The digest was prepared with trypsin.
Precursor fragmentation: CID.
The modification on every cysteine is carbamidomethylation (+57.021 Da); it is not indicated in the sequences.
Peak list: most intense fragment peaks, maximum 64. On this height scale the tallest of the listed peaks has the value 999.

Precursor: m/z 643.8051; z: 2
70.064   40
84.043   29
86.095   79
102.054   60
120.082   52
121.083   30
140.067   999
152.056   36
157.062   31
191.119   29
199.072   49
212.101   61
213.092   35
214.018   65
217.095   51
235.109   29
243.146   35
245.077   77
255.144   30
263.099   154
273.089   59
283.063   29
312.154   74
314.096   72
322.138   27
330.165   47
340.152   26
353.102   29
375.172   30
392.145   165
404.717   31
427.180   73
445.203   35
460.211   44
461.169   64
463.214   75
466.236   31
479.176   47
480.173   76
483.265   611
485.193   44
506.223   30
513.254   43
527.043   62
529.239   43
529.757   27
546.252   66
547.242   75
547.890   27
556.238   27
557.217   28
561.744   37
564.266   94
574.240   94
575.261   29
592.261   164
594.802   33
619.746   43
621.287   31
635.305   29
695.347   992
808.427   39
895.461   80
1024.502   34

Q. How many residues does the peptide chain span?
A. 11 residues long.

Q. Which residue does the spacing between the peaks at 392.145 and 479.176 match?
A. Gap: 87.031 | Match: serine (S) | Residue mass: 87.032

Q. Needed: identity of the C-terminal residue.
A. Residue: arginine (R).

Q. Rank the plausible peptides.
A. FDESLPDPNPR
Assignment confidence: high, 99%

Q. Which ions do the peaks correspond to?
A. 70.06 = imm(P); 84.04 = imm(E-H2O); 86.10 = imm(L/I); 102.05 = imm(E); 120.08 = imm(F); 212.10 = internal-PN; 235.11 = a(2); 245.08 = internal-DE; 255.14 = y(2)-NH3; 263.10 = b(2); 312.15 = internal-ESL-H2O; 330.17 = internal-ESL; 392.15 = b(3); 404.72 = y(7)++; 461.17 = b(4)-H2O; 466.24 = y(4)-NH3; 479.18 = b(4); 483.27 = y(4); 564.27 = a(5); 574.24 = b(5)-H2O; 592.26 = b(5); 695.35 = y(6); 808.43 = y(7); 895.46 = y(8); 1024.50 = y(9)

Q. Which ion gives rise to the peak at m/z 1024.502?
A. The m/z 1024.502 peak is y(9), meaning the last 9 residues (ESLPDPNPR), charge 1+.